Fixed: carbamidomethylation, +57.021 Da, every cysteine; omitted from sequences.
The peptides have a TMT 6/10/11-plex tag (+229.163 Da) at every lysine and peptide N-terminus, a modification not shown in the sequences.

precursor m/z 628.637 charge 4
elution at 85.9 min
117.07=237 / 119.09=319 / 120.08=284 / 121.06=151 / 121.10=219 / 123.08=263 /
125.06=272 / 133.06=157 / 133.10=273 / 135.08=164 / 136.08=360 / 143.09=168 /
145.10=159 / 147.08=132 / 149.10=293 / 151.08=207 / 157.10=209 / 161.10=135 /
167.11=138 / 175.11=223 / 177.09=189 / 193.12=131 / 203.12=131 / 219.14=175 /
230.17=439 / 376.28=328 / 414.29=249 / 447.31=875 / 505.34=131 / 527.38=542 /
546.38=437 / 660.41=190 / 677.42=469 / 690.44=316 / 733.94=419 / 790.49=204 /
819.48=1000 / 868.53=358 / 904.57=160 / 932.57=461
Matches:
1. IAIYELLFKEGVMVAK [0.99]
Modified residues: only the fixed ones
Formula: C111[13C]12H202N21[15N]3O28S
Theoretical neutral mass: 2510.5155 Da
Intensity explained: 62%
Bonds covered: 12 of 15
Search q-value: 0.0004
Precursor neutral mass: 2510.519 Da
Order not fixed by the main ion series: I1-A2, K9-G11
Identified fragments:
120.08: immonium F
136.08: immonium Y
230.17: cleaved tag
376.28: y1
414.29: b2
447.31: y2
505.34: int(FK)
527.38: b3
546.38: y3
660.41: y8 2+
677.42: y4
690.44: b4
733.94: y9 2+
790.49: y10 2+
819.48: b5
868.53: b11 2+
904.57: a6
932.57: b6

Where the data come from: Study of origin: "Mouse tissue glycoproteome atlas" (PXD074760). Species: Mus musculus. The sample: strain: C57BL/6N; material: small intestine; extract: glycopeptide enriched (ZIC-HILIC); sex: 5 male and 5 female mice plus pooled reference in one TMT set. The proteins were cleaved with trypsin. The spectra come from Orbitrap Exploris 240, and fragmentation was by HCD.